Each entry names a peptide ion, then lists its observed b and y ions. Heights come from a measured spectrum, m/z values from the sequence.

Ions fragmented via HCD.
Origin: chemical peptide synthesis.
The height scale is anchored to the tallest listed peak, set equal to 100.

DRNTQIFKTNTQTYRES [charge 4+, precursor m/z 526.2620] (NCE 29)
106.050  10 y1,
244.117  5 b4++,
272.135  4 b2,
277.632  3 y4++,
308.146  20 b5++,
328.156  5 y5++,
364.688  4 b6++,
386.178  10 b3,
391.194  11 y3,
392.185  2 y6++,
440.562  5 b11+++,
442.709  1 y7++,
487.226  19 b4,
496.588  2 y12+++,
516.930  3 b13+++,
552.793  5 b9++,
554.257  45 y4,
609.815  20 b10++,
614.302  10 y10++,
615.284  57 b5,
623.318  3 b15+++,
655.305  100 y5,
660.339  14 b11++,
666.333  3 b16+++,
687.836  23 y11++,
724.368  4 b12++,
728.369  16 b6,
744.378  15 y12++,
783.363  9 y6,
875.437  11 b7,
998.454  1 y8,
1003.532  2 b8,
1099.501  4 y9

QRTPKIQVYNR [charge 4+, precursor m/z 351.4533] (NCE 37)
175.119  100 y1,
285.167  16 b2,
289.162  67 y2,
306.185  4 b5++,
386.215  16 b3,
426.756  14 b7++,
452.225  53 y3,
551.294  23 y4,
611.362  24 b5,
679.352  17 y5,
724.446  21 b6

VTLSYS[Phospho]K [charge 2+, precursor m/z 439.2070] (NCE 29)
147.113  71 y1,
201.123  100 b2,
564.207  31 y4,
677.291  46 y5,
778.338  46 y6

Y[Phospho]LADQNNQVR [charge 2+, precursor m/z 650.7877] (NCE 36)
175.119  27 y1,
274.187  16 y2,
357.121  37 b2,
379.699  2 y6++,
402.246  12 y3,
428.158  5 b3,
437.212  1 y7++,
516.289  19 y4,
543.185  2 b4,
630.332  38 y5,
758.390  59 y6,
873.417  75 y7,
944.454  100 y8,
1057.538  2 y9

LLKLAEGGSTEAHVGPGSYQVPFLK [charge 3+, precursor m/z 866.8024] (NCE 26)
147.113  29 y1,
227.175  12 b2,
355.270  18 b3,
468.354  47 b4,
504.318  71 y4,
539.392  24 b5,
654.351  41 b13++,
668.434  24 b6,
703.886  24 b14++,
732.396  24 b15++,
750.404  12 y14++,
908.965  18 y17++,
937.476  18 y18++,
965.987  59 y19++,
998.510  24 b20++,
1030.508  53 y20++,
1048.045  24 b21++,
1066.026  94 y21++,
1122.568  100 y22++,
1135.615  29 y10,
1170.105  18 b23++,
1186.616  29 y23++,
1192.636  88 y11,
1291.704  18 y12

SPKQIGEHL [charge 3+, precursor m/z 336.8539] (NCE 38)
132.102  5 y1,
157.097  32 b3++,
185.092  13 b2,
269.161  100 y2,
313.187  15 b3,
398.203  6 y3,
441.246  22 b4,
455.225  32 y4,
568.309  6 y5,
696.367  1 y6

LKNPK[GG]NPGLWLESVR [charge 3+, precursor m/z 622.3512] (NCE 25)
175.119  9 y1,
242.186  29 b2,
274.187  3 y2,
302.177  4 y5++,
348.214  4 b5++,
356.229  21 b3,
361.219  12 y3,
395.216  15 y6++,
405.235  7 b6++,
451.758  4 y7++,
482.272  16 b8++,
490.262  53 y4,
528.795  62 y9++,
538.814  34 b9++,
585.817  4 y10++,
603.346  71 y5,
631.854  31 b10++,
688.396  19 b11++,
695.420  10 b5,
706.886  3 y11++,
752.917  4 b12++,
755.412  50 y12++,
789.425  100 y6,
796.433  4 b13++,
809.463  29 b6,
812.434  40 y13++,
876.481  9 y14++,
902.509  21 y7,
959.531  13 y8,
963.537  11 b8,
1056.584  29 y9,
1076.621  21 b9,
1170.627  7 y10

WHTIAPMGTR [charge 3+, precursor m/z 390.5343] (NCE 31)
175.119  26 y1,
276.167  5 y2,
281.144  40 y5++,
324.146  55 b2,
333.188  98 y3,
353.687  2 b6++,
425.193  31 b3,
464.229  100 y4,
538.277  9 b4,
561.281  66 y5,
609.314  32 b5,
632.318  3 y6

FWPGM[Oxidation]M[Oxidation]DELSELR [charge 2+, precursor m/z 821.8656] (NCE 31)
175.119  5 y1,
288.203  10 y2,
334.155  9 b2,
504.278  7 y4,
578.255  6 y9++,
606.765  2 y10++,
617.362  7 y5,
655.292  100 y11++,
746.404  9 y6,
748.331  3 y12++,
861.431  6 y7,
1008.467  6 y8,
1212.524  5 y10,
1309.576  13 y11

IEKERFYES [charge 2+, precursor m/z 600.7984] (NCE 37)
106.050  22 y1,
243.134  19 b2,
479.735  11 y7++,
656.373  8 b5,
701.325  23 y5,
803.441  7 b6,
830.368  48 y6,
958.463  100 y7,
966.504  5 b7,
1087.505  71 y8

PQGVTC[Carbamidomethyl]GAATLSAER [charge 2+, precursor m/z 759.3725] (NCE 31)
175.119  50 y1,
226.119  75 b2,
283.140  50 b3,
382.208  50 b4,
462.231  12 y4,
676.362  25 y6,
747.400  25 y7,
875.458  50 y9,
1035.489  50 y10,
1136.536  100 y11,
1235.605  12 y12,
1292.626  88 y13